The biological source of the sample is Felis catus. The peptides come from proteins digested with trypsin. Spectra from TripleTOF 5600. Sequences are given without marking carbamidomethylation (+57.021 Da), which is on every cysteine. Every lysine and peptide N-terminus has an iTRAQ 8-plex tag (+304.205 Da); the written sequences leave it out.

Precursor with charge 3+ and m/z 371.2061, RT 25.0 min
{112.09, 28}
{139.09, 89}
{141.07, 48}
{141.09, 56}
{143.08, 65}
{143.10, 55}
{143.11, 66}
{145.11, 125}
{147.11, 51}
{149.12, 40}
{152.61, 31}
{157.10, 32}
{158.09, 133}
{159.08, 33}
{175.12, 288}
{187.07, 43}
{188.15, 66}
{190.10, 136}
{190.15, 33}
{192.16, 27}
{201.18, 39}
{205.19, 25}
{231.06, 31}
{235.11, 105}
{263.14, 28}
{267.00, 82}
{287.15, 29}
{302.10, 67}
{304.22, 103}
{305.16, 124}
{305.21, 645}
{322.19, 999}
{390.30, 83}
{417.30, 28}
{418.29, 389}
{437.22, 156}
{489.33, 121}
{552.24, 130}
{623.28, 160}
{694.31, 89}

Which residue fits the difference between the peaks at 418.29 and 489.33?
The two peaks differ by 71.04; this matches alanine (A), residue mass 71.04.

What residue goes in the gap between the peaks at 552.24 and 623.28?
Difference 71.04, in line with alanine (A) (residue mass 71.04).

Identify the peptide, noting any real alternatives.
LAADDFR (confidence 0.99)

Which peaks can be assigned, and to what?
322.19 is y2+; 305.21 is cleaved tag; 418.29 is b1+; 175.12 is y1+; 623.28 is y5+; 437.22 is y3+; 158.09 is y1-NH3+; 552.24 is y4+; 305.16 is y2-NH3+; 489.33 is b2+; 694.31 is y6+; 390.30 is a1+; 302.10 is internal-ADD; 143.08 is internal-AA; 187.07 is internal-AD; 159.08 is internal-AD-CO; 231.06 is internal-DD

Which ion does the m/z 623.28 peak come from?
mz=623.28; ion=y5+; description=the last 5 residues (ADDFR), charge 1+